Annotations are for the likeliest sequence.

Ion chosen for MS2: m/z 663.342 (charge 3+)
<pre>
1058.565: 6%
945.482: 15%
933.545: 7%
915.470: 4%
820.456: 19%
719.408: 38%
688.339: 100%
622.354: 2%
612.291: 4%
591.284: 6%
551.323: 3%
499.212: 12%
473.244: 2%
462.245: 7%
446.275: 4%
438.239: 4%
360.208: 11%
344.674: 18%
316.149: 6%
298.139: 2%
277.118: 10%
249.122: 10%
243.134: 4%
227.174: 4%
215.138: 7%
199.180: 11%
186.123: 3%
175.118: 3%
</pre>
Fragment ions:
y1 +R: 175.12
y3 +TW: 462.25
y4 +E: 591.28
y5 +P: 688.34
y5(2+): 344.67
y7 +NI: 915.47
b2 +LL: 227.17
a2: 199.18
int LDS-H2O: 298.14
int LDS: 316.15
int PSAEN: 499.21
Assignment: LLDSLFPSAENIPETWR
Reliability: 0.90
Modifications: none | Molecular formula: C91H138N22O28 | Bonds covered: 6 of 16 | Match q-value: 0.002 | Taxon: Pseudomonas putida | Stretches of unproven order: D3-E10, N11-I12, T15-W16

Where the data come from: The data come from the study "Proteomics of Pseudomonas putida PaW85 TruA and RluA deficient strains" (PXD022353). The sample was prepared from Pseudomonas putida KT2440. Experimental condition: strain: PaW85 (KT2440 isogenic); material: whole cells; genotype: wild type; medium: M9 glucose + casamino acids; time: mid-log phase. The peptides come from proteins digested with trypsin. These spectra were measured on LTQ Orbitrap XL.